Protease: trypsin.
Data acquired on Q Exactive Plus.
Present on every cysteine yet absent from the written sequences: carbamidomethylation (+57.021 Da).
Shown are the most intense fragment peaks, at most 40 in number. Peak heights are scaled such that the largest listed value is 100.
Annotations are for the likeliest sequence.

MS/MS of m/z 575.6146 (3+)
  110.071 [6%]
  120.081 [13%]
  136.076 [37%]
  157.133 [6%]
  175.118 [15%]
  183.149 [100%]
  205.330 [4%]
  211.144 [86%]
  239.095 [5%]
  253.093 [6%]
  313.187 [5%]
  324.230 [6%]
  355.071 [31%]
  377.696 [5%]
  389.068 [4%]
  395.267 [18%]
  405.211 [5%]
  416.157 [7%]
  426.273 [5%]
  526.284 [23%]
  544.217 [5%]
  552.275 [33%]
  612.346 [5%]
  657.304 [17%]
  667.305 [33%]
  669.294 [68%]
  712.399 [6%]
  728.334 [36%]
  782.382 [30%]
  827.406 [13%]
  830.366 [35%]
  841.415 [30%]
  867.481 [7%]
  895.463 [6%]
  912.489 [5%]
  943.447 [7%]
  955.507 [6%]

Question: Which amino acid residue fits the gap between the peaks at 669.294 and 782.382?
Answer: Delta = 113.088; match: leucine or isoleucine (L/I) (residue mass 113.084).

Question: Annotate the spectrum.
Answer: y1 = 175.118, y3 = 405.211, y4 = 552.275, y5 = 667.305, y6 = 830.366, y7 = 943.447, b6 = 669.294, b7 = 782.382, b8 = 895.463, F immonium = 120.081, Y immonium = 136.076

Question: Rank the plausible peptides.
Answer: ERPNGDILYDFTER - 0.99

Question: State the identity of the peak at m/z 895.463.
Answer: The peak at m/z 895.463 is b8: the first 8 residues (ERPNGDIL), charge 1+.

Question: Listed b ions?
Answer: b6, b7 and b8.

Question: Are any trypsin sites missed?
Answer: No.